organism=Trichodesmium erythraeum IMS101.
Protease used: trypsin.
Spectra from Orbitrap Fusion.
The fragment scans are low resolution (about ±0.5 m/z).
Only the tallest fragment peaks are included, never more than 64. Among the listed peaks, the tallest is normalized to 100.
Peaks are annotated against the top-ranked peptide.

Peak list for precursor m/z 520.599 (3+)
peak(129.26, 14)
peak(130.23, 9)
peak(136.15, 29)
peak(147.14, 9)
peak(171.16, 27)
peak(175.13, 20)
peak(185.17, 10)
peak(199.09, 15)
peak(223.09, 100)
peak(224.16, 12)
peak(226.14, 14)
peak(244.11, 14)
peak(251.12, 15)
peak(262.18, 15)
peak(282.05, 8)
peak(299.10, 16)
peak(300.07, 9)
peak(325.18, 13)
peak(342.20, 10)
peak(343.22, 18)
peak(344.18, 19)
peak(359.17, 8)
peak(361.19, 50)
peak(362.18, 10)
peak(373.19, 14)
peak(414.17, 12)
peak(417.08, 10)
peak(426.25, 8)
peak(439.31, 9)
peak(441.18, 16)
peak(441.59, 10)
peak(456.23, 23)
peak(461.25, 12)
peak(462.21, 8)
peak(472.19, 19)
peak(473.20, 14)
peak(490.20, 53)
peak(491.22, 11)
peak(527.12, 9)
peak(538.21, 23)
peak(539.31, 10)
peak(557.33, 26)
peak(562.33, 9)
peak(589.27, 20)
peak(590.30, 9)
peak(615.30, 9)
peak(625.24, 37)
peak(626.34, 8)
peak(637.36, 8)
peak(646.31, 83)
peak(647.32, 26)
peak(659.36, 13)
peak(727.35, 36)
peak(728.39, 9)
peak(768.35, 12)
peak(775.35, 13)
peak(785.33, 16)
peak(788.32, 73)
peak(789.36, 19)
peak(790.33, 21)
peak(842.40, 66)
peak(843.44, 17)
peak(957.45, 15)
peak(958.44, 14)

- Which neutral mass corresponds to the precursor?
  The expression (m/z − 1.00728) × 3 evaluates to 1558.775 Da.

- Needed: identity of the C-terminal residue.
  Arginine, symbol R.

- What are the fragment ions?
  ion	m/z
y1	175.13
y2	361.19
y3	490.20
y4	589.27
y5	646.31
y6	775.35
b2	244.11
b3	343.22
b4	456.23
b5	557.33
b7	785.33
y2-17	344.18
y3-18	472.19
b2-18	226.14
b3-18	325.18
y2 isotope	362.18
y3 isotope	491.22
y4 isotope	590.30
y5 isotope	647.32

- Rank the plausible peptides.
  {"DKVITNNEGVEWR": 0.99}

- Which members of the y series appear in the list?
  y1, y2, y3, y4, y5 and y6.

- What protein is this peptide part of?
  Pathogenesis related protein-like (Tery_2575, Q111Q2), residues 21 to 33.